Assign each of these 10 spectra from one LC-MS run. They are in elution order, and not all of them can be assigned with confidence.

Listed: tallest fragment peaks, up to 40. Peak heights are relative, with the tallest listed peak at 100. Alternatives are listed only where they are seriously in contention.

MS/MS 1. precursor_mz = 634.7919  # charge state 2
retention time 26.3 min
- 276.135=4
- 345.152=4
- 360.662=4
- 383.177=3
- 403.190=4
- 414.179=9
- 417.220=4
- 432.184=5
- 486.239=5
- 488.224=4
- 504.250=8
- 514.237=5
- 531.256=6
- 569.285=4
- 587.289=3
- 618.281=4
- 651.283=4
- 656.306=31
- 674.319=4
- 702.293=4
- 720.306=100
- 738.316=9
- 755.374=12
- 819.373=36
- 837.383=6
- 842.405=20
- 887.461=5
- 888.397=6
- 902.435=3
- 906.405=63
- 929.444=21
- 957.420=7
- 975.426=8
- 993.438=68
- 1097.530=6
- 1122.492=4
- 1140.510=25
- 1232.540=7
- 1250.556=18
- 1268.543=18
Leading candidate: GAFSSVS[-18.0106]M[+15.9949]SGGAGR
Posterior probability: 0.90
Lower-ranked matches: none in contention
Measured neutral mass: 1267.569 Da
Assigned peaks: b3+ 276.14; b4-H2O+ 345.15; y8++ 360.66; y5+ 417.22; b5-H2O+ 432.18; y6-H2O+ 486.24; y11-H2O++ 488.22; y6+ 504.25; b6-H2O+ 531.26; y7-CH4SO+ 587.29; b7+ 618.28; y7+ 651.28; y8-CH4SO+ 656.31; y8-H2O+ 702.29; y8+ 720.31; y9-CH4SO+ 755.37; y9+ 819.37; y10-CH4SO+ 842.41; y10-H2O+ 888.40; y10+ 906.41; y11-CH4SO+ 929.44; y11-H2O+ 975.43; y11+ 993.44; y12-H2O+ 1122.49; y12+ 1140.51

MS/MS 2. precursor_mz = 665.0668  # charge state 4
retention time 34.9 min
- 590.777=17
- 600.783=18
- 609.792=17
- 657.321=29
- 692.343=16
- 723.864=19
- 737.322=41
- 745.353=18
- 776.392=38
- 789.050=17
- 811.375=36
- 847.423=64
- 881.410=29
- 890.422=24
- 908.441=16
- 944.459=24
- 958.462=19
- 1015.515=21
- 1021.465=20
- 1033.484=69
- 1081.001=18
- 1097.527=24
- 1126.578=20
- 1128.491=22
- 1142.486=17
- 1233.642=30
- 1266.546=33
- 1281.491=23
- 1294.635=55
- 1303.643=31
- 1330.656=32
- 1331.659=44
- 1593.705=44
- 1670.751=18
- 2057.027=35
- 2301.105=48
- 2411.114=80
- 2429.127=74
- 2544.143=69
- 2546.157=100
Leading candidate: LDQGNLHTSVSSAQGQDAAQSEEKR selected as M+1
Posterior probability: 0.35
Lower-ranked matches: LDQGN[+0.9840]LHTSVSSAQGQDAAQSEEKR, probability 0.15; LDQGNLHTSVSSAQ[+0.9840]GQDAAQSEEKR, probability 0.05
Measured neutral mass: 2656.238 Da (M+1 peak)
Assigned peaks (best match): y11-H2O++ 600.78; y11++ 609.79; y6+ 776.39; y7+ 847.42; y9+ 1033.48; y23-NH3+ 2411.11

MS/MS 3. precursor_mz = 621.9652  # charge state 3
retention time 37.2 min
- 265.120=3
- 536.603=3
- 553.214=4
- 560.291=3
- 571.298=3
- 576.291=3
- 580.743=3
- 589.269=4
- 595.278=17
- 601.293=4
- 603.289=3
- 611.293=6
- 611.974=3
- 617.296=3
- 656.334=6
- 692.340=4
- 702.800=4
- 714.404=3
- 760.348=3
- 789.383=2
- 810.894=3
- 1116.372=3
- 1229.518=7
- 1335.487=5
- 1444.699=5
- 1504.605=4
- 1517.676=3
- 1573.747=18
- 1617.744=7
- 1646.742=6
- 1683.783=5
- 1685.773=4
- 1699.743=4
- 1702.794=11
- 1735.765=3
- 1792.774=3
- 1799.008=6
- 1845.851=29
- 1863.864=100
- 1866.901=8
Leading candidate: KDVDAAYM[+15.9949]NKVELEAK plus an aluminium ion in place of three protons (+23.958 Da), site not determined
Posterior probability: 0.40
Lower-ranked matches: none in contention
Measured neutral mass: 1862.874 Da
Assigned peaks: b5+ 553.21; y5-H2O+ 571.30; y11++ 656.33; b12++ 702.80; b13+ 1517.68; b14+ 1646.74; b15-H2O+ 1699.74; y15+ 1735.77; prec+ 1863.86

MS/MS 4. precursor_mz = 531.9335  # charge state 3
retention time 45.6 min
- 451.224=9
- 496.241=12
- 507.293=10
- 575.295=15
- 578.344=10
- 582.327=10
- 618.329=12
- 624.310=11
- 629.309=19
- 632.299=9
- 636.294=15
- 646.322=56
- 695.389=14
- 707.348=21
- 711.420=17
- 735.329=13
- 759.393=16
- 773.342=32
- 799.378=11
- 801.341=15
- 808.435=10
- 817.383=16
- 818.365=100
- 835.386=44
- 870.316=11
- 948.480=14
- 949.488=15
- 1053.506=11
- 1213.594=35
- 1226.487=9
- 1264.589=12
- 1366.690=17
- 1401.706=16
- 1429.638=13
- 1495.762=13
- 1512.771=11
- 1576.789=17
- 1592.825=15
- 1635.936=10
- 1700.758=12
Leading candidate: KM[+15.9949]QELLQT[-18.0106]QDFSK
Posterior probability: 0.90
Lower-ranked matches: none in contention
Measured neutral mass: 1592.779 Da
Assigned peaks: y4+ 496.24; b5-CH4SO+ 582.33; a5+ 618.33; y5+ 624.31; b5+ 646.32; y6+ 707.35; b6+ 759.39; y7-H2O+ 817.38; y7-NH3+ 818.37; y7+ 835.39; y8+ 948.48; y8+ 13C 949.49; b10+ 1213.59; y12-CH4SO+ 1401.71

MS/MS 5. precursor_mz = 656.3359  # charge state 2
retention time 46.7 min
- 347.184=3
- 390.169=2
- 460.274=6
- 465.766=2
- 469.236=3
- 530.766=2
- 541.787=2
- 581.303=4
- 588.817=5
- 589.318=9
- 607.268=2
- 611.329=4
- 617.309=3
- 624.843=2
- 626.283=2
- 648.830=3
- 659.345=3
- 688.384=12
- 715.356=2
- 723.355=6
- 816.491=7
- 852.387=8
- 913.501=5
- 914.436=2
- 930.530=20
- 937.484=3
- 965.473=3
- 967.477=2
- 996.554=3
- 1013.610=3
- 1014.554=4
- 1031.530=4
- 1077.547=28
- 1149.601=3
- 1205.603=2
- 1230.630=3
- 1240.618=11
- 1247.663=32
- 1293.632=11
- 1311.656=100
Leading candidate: AYM[+15.9949]NKVELEAK
Posterior probability: 0.99
Lower-ranked matches: none in contention
Measured neutral mass: 1310.657 Da
Specificity: one end was not made by the enzyme
Assigned peaks: y4+ 460.27; y8++ 465.77; y9-NH3++ 530.77; y5+ 589.32; b6-CH4SO+ 659.35; y6+ 688.38; b6+ 723.36; y7+ 816.49; b7+ 852.39; y8-NH3+ 913.50; y8+ 930.53; a8+ 937.48; b8+ 965.47; y9+ 1077.55; y10+ 1240.62; prec+ 1311.66

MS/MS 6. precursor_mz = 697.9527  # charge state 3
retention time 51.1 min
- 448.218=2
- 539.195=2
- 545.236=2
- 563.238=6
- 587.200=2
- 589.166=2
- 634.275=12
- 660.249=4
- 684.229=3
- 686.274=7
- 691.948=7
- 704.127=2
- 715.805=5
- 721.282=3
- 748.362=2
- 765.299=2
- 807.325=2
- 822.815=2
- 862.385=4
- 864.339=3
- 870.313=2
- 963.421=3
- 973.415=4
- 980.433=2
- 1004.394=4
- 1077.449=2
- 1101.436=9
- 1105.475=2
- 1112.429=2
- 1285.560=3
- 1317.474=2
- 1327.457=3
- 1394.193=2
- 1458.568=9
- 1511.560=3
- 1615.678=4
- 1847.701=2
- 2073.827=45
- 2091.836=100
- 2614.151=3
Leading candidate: not identified
Measured neutral mass: 2090.836 Da

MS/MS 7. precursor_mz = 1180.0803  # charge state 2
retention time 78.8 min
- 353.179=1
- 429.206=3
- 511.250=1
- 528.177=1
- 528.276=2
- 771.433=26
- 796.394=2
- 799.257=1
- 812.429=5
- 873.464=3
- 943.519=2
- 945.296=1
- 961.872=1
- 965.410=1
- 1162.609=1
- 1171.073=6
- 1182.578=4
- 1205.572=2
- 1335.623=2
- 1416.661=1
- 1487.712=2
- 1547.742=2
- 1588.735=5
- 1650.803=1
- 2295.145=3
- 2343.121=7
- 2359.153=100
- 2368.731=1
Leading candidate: SNQVVGQVNVEM[+15.9949]DATPGIDLTR
Posterior probability: 0.90
Lower-ranked matches: none in contention
Measured neutral mass: 2358.146 Da
Specificity: one end was not made by the enzyme
Assigned peaks: b4+ 429.21; b5-NH3+ 511.25; b5+ 528.28; y7+ 771.43; b8+ 812.43; y9+ 943.52; prec-H2O++ 1171.07; y11+ 1205.57; b13+ 1416.66; y14+ 1547.74; b15+ 1588.74; prec+ 2359.15

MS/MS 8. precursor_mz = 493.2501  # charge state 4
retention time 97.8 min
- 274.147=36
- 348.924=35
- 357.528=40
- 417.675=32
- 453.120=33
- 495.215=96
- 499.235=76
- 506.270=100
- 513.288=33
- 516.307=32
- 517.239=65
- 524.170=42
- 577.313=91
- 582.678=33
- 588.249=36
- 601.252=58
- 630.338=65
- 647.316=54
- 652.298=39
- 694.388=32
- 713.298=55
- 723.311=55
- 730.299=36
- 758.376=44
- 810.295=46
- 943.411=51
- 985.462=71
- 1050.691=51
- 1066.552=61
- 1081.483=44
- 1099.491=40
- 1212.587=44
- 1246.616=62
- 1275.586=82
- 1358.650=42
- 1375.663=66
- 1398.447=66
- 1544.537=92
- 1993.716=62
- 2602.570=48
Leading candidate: QQM[+15.9949]ILQIGVVNEAPFSR + an aluminium ion in place of three protons (+23.958 Da) (site open)
Posterior probability: 0.90
Lower-ranked matches: none in contention
Measured neutral mass: 1968.971 Da
Assigned peaks: b4-H2O+ 499.24; y4+ 506.27; b4+ 517.24; y5+ 577.31; b5+ 630.34; y6+ 730.30; b6+ 758.38; y8+ 943.41; y10-H2O+ 1081.48; y10+ 1099.49; y11+ 1212.59; b12-H2O+ 1375.66

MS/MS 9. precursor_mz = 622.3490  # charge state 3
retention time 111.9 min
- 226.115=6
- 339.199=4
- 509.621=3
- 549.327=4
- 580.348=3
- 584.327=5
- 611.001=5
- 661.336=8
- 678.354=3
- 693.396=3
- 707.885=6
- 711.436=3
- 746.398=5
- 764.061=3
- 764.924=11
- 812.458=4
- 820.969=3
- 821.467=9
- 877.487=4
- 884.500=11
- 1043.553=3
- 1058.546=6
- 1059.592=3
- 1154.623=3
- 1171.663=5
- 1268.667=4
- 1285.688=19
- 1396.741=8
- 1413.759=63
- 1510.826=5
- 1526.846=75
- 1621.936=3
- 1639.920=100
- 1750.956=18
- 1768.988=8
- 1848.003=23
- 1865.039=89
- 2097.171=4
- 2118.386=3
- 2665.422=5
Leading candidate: PQLLQNIN[-17.0265]GIIEAFRR
Posterior probability: 0.30
Lower-ranked matches: PQLLQN[-17.0265]INGIIEAFRR, probability 0.05
Too few site-determining ions to place the modification firmly.
Measured neutral mass: 1864.025 Da
Assigned peaks (best match): b2+ 226.12; b3+ 339.20; y13+++ 509.62; y4+ 549.33; b5+ 580.35; y5-NH3+ 661.34; y15++ 884.50; y10-NH3+ 1154.62; y10+ 1171.66; y11-NH3+ 1268.67; y11+ 1285.69; y12-NH3+ 1396.74; y12+ 1413.76; y13+ 1526.85; y14-H2O+ 1621.94; y14+ 1639.92; y15-NH3+ 1750.96; prec+ 1865.04

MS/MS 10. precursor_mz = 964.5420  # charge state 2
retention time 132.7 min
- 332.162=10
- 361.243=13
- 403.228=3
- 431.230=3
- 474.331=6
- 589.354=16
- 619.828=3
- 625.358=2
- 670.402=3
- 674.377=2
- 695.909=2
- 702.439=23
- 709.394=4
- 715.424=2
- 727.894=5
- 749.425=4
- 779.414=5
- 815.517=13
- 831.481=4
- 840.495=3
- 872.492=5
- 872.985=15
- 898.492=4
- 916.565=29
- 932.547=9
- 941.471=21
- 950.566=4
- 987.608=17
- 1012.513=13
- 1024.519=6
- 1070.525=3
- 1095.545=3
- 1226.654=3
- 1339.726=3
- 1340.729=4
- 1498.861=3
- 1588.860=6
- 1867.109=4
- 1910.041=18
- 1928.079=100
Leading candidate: AIM[+15.9949]VKGVD[-18.0106]EATIIDILTK
Posterior probability: 0.55
Lower-ranked matches: AIM[+15.9949]VKGVDE[-18.0106]ATIIDILTK, probability 0.35
Too few site-determining ions to place the modification firmly.
Measured neutral mass: 1927.069 Da
Assigned peaks (best match): b3+ 332.16; y3+ 361.24; b4+ 431.23; y4+ 474.33; y5+ 589.35; y6+ 702.44; b7+ 715.42; b14++ 727.89; y14++ 749.43; y7+ 815.52; y16++ 872.49; y8+ 916.57; prec-CH4SO++ 932.55; b9+ 941.47; y9+ 987.61; b10+ 1012.51; b11-H2O+ 1095.55; b12+ 1226.65; b13+ 1339.73; b13+ 13C 1340.73; prec+ 1928.08

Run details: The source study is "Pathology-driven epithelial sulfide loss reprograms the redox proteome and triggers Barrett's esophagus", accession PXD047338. The material is from Homo sapiens. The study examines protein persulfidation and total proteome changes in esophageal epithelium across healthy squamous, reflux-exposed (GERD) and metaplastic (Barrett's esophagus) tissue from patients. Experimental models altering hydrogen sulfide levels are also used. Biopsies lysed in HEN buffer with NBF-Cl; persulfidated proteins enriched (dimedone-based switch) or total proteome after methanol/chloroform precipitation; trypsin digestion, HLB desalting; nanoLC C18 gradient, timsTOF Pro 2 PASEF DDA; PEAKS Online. Conditions of this sample: material: esophageal biopsy. The proteins had been digested by trypsin. The peptides were measured on timsTOF Pro 2.